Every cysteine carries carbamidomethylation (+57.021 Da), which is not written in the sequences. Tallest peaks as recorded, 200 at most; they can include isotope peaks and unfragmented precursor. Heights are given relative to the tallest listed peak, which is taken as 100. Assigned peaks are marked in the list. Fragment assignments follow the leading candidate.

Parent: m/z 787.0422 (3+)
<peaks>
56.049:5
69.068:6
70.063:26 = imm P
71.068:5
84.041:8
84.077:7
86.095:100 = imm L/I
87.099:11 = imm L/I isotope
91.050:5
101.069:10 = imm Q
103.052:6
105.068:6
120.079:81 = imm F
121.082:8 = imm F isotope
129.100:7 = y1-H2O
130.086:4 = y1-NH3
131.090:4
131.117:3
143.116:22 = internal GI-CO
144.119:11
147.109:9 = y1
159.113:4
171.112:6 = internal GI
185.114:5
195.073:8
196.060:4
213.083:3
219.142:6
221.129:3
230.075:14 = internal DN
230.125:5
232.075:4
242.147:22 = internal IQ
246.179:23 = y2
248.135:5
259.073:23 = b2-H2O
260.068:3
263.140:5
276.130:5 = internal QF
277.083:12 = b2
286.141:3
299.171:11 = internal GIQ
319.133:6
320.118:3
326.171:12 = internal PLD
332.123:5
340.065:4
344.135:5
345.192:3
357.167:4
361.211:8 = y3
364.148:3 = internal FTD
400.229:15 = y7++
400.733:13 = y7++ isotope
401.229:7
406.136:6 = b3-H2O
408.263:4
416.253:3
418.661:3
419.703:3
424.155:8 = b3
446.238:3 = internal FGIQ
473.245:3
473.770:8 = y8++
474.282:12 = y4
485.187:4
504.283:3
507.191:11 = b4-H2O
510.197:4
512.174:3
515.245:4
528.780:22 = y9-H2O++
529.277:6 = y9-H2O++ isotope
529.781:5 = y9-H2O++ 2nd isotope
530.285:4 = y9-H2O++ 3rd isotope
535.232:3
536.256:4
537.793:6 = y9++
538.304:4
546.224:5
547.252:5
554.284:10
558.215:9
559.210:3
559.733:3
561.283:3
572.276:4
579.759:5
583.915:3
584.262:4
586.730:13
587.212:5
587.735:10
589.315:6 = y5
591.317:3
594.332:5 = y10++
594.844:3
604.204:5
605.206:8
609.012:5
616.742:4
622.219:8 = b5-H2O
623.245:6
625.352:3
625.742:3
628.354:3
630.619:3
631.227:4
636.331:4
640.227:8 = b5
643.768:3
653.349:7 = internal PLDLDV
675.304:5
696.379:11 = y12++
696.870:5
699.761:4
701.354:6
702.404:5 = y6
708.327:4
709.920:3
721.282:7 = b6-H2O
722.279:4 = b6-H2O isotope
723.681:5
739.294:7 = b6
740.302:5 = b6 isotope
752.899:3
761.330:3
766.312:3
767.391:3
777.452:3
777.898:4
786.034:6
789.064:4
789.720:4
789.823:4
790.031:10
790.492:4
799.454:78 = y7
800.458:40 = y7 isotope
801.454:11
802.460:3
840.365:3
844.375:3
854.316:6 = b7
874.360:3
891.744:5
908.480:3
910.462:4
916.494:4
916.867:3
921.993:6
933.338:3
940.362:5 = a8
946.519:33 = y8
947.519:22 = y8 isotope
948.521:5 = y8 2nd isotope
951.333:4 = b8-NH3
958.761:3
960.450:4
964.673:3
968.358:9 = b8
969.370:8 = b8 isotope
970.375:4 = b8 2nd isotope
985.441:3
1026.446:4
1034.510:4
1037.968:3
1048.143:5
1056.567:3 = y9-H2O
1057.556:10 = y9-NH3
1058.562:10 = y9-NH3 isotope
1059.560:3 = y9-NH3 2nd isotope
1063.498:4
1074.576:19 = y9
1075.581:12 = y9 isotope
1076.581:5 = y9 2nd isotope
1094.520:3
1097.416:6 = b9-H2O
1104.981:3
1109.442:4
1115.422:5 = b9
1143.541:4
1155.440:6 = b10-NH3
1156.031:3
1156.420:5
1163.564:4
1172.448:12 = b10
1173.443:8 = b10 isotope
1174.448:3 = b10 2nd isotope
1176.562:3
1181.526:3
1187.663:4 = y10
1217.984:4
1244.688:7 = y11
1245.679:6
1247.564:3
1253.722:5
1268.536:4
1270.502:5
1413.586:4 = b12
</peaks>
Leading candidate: EM[Oxidation]FTDVDNFGIQFPLDLDVK
ID confidence: almost certain, 99%
Other contenders: none
Formula: C107H159N23O35S
Matched intensity: 62%
Bond coverage: 17 of 19
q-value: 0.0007
Measured neutral mass: 2358.105 Da
Order not shown by the fragments: E1-M2, T4-D5

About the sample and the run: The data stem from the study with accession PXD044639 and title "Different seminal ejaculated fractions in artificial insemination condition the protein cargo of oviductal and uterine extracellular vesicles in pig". organism=Sus scrofa domesticus. Sample conditions: strain: Large White x Landrace crossbred sows; time: day 6 after onset of estrus or insemination; method: Agilent 6550 Q-TOF, reversed-phase C18, positive ESI, auto MS/MS. The sample was digested using trypsin. Fragmentation used: CID.